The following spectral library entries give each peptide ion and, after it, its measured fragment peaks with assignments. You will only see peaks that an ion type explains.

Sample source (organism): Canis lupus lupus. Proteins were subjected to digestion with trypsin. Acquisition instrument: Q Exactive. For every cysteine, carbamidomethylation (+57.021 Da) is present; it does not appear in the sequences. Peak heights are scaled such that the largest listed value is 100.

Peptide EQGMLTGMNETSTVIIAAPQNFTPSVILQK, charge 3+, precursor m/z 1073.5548
(226.117 | 21) (int PQ)
(240.097 | 7) (b2-H2O+)
(242.149 | 6) (int LQ)
(275.169 | 8) (y2+)
(297.119 | 9) (b3-H2O+)
(315.129 | 8) (b3+)
(340.158 | 12) (int PQN)
(388.252 | 16) (y3+)
(428.158 | 8) (b4-H2O+)
(487.227 | 11) (int PQNF)
(501.334 | 9) (y4+)
(559.255 | 10) (b5+)
(588.272 | 6) (int PQNFT)
(642.285 | 10) (b6-H2O+)
(677.867 | 7) (y12-NH3++)
(678.370 | 7) (y12-NH3++ isotope)
(686.380 | 31) (y12++)
(686.886 | 32) (y12++ isotope)
(721.902 | 6) (y13++)
(784.491 | 50) (y7+)
(848.360 | 6) (b8+)
(885.540 | 18) (y8+)
(1032.612 | 9) (y9+)
(1146.641 | 12) (y10+)
(1147.639 | 14) (y10+ isotope)
(1192.508 | 7) (b11+)
(1354.734 | 13) (y12-NH3+)
(1362.564 | 17) (b13-H2O+)
(1371.758 | 100) (y12+)
(1442.790 | 25) (y13+)
(1461.625 | 8) (b14-H2O+)
(1479.631 | 15) (b14+)
(1513.826 | 13) (y14+)
Probability correct: 99%

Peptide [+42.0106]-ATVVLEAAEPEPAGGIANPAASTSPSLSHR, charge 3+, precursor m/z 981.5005
(213.159 | 3) (int VL)
(215.101 | 10) (b2+)
(227.101 | 9) (int EP)
(283.140 | 4) (int ANP)
(286.175 | 8) (a3+)
(296.159 | 24) (b3-H2O+)
(312.177 | 3) (y2+)
(314.169 | 77) (b3+)
(342.201 | 4) (int VLE)
(396.224 | 6) (int IANP)
(399.209 | 6) (y3+)
(413.237 | 100) (b4+)
(467.260 | 7) (int PAGGIA)
(509.232 | 3) (int PEPAGG)
(526.322 | 44) (b5+)
(605.810 | 4) (y12++)
(655.363 | 37) (b6+)
(696.376 | 20) (y6+)
(726.400 | 29) (b7+)
(783.409 | 12) (y7+)
(797.443 | 8) (b8+)
(811.914 | 4) (y17++)
(884.459 | 8) (y8+)
(887.444 | 5) (y19-NH3++)
(895.958 | 53) (y19++)
(960.481 | 3) (y20++)
(971.487 | 18) (y9+)
(1000.000 | 3) (y21-H2O++)
(1000.487 | 7) (y21-NH3++)
(1009.006 | 85) (y21++)
(1042.527 | 15) (y10+)
(1064.522 | 13) (y22-H2O++)
(1073.527 | 11) (y22++)
(1109.047 | 11) (y23++)
(1113.560 | 5) (y11+)
(1144.560 | 11) (y24++)
(1209.078 | 7) (y25++)
(1210.613 | 68) (y12+)
(1265.636 | 7) (y26++)
(1315.170 | 3) (y27++)
(1324.656 | 20) (y13+)
(1395.692 | 22) (y14+)
(1508.779 | 5) (y15+)
(1622.819 | 11) (y17+)
(1790.909 | 16) (y19+)
(2017.017 | 8) (y21+)
Probability correct: 99%

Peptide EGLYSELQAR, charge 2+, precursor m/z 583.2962
(84.045 | 8) (immonium E-H2O)
(86.097 | 100) (immonium L/I)
(101.071 | 5) (immonium Q)
(102.055 | 8) (a1+)
(136.075 | 80) (immonium Y)
(143.117 | 8) (int GL-CO)
(159.076 | 4) (a2+)
(169.060 | 7) (b2-H2O+)
(171.113 | 6) (int GL)
(175.118 | 13) (y1+)
(187.071 | 33) (b2+)
(217.081 | 4) (int SE)
(223.107 | 3) (int YS-CO)
(242.149 | 4) (int LQ)
(246.155 | 9) (y2+)
(251.100 | 6) (int YS)
(272.159 | 4) (a3+)
(282.144 | 6) (b3-H2O+)
(300.154 | 14) (b3+)
(374.212 | 11) (y3+)
(487.297 | 24) (y4+)
(616.339 | 27) (y5+)
(685.362 | 7) (y6-H2O+)
(703.371 | 96) (y6+)
(866.434 | 64) (y7+)
(1036.534 | 3) (y9+)
Probability correct: 99%

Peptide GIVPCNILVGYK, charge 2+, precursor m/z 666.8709
(129.102 | 7) (y1-H2O+)
(130.086 | 5) (y1-NH3+)
(136.075 | 8) (immonium Y)
(143.117 | 33) (a2+)
(147.112 | 12) (y1+)
(169.132 | 5) (int VP-CO)
(171.112 | 58) (b2+)
(197.127 | 2) (int VP)
(230.094 | 6) (int PC-CO)
(258.089 | 8) (int PC)
(270.180 | 13) (b3+)
(310.173 | 4) (y2+)
(341.219 | 2) (int NIL)
(367.196 | 12) (y3+)
(372.133 | 8) (int PCN)
(466.266 | 11) (y4+)
(485.214 | 16) (int PCNI)
(532.282 | 100) (y9++)
(579.349 | 9) (y5+)
(581.816 | 4) (y10++)
(598.299 | 12) (int PCNIL)
(692.433 | 3) (y6+)
(697.364 | 10) (int PCNILV)
(737.361 | 3) (b7-NH3+)
(754.384 | 3) (b7+)
(806.476 | 13) (y7+)
(966.504 | 19) (y8+)
(1063.556 | 73) (y9+)
(1162.630 | 3) (y10+)
Probability correct: 99%